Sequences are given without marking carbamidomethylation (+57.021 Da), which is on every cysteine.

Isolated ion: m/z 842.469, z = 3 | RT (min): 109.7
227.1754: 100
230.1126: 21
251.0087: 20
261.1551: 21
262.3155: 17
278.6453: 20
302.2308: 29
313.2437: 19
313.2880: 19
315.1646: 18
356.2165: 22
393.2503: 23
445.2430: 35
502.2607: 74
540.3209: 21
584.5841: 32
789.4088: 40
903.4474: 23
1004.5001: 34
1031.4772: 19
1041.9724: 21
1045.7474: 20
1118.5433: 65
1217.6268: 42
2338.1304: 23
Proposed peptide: LLEPLVTQVTTLVNTNSK[Lactyl]GPSNK
ID confidence: 40%
Competing matches: other [60%]
Marked peaks: 227.1754 [b2], 230.1126 [internal-TQ], 261.1551 [y2], 315.1646 [internal-VNT], 356.2165 [b3], 445.2430 [y4], 502.2607 [y5], 789.4088 [y7], 903.4474 [y8], 1004.5001 [y9], 1118.5433 [y10]

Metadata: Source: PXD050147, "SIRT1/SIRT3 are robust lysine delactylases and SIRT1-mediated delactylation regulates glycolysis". The sample material stems from Homo sapiens. Sample details: strain: HepG2; material: cells; health: hepatoblastoma; genotype: SIRT1 knockout; extract: lysine lactylation peptide enrichment (pan anti-Kla). The protease here was trypsin. How were the spectra acquired? On Q Exactive HF, using HCD.